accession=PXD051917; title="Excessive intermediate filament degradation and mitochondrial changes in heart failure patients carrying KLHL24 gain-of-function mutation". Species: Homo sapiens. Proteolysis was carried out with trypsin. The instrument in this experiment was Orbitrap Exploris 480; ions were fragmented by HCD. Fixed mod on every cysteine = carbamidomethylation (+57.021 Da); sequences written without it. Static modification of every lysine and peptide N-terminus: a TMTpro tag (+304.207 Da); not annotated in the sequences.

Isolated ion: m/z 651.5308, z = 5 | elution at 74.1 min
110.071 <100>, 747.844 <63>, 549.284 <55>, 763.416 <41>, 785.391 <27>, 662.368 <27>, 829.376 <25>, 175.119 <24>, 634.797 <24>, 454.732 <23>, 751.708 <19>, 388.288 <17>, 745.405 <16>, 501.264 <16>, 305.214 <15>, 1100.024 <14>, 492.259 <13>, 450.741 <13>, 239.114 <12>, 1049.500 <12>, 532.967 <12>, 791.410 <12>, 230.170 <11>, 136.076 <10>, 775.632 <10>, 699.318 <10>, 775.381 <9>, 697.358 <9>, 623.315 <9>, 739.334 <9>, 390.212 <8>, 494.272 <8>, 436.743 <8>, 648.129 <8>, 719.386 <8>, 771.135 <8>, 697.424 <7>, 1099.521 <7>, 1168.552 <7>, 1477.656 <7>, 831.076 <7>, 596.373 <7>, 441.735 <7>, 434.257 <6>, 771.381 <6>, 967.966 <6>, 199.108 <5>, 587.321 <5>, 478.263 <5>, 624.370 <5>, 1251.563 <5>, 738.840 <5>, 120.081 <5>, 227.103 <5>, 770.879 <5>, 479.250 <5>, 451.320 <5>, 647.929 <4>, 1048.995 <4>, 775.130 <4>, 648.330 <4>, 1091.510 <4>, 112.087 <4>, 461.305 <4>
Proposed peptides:
* EDITHTYKYPEGSSEEREAFTR (99%)
Mods: only the fixed ones | Chemical formula: C130[13C]14H219N33[15N]4O48 | Monoisotopic mass: 3252.6184 Da | Precursor mass error: -0.2 ppm | Matched intensity: 80% | Bond coverage: 16 of 21 | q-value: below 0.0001 | Protein: Protein-glutamine gamma-glutamyltransferase 2 (TGM2, P21980) | Protein positions: 437-458 | Species: Homo sapiens | Precursor neutral mass: 3252.618 Da
Fragment assignments:
110.071 imm H
112.087 imm R-17
120.081 imm F
136.076 imm Y
175.119 y1
199.108 PE-28 internal
227.103 PE internal
239.114 TH internal
305.214 cleaved tag
390.212 y6^2+
434.257 b1
441.735 b5-18^2+
450.741 b5^2+
454.732 y7^2+
492.259 b6-18^2+
494.272 y4
501.264 b6^2+
532.967 b8^3+
549.284 b2
587.321 b9^3+
596.373 YK internal
623.315 y5
634.797 y11^2+
647.929 prec-18^5+
648.129 prec-17^5+
648.330 prec-17^5+ isotope
662.368 b3
697.358 y15^3+
697.424 TYK internal
699.318 y12^2+
738.840 y13-18^2+
739.334 y13-17^2+
745.405 b4-18
747.844 y13^2+
751.708 y16^3+
763.416 b4
785.391 y17^3+
829.376 y14^2+
831.076 y18^3+
1251.563 y11-17
1477.656 y13-17